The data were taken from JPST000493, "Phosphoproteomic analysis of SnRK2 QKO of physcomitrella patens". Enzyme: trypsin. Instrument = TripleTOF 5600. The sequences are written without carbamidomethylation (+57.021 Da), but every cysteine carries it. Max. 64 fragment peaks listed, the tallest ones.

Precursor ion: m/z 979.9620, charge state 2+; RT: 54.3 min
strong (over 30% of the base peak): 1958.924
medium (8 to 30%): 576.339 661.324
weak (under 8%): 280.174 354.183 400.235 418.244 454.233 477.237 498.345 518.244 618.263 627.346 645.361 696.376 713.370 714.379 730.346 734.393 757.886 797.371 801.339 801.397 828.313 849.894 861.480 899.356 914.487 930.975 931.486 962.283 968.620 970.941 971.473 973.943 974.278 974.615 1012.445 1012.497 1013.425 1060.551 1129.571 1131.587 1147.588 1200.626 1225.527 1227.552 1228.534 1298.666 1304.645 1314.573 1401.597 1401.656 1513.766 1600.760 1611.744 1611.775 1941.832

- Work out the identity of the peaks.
  p (1958.924) | y6 (661.324) | y15 (1611.744) | y8-H3PO4 (801.397) | y8 (899.356) | p-H3PO4++ (930.975) | y15-H3PO4 (1513.766) | y7 (828.313) | y9-H3PO4 (914.487) | y11 (1227.552) | y16++ (849.894) | p-H2O++ (970.941) | b12-H3PO4 (1200.626) | y7-H3PO4 (730.346) | b10 (1060.551) | y11-H3PO4 (1129.571) | y13 (1401.597) | y9 (1012.445) | y12 (1314.573) | y4 (477.237) | b11 (1131.587) | b6-H2O (627.346) | b7-H2O (714.379) | y15-H2O++ (797.371) | b6 (645.361)

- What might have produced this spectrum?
  FLSPLSSSQLAS(ph)PSSQSR 98%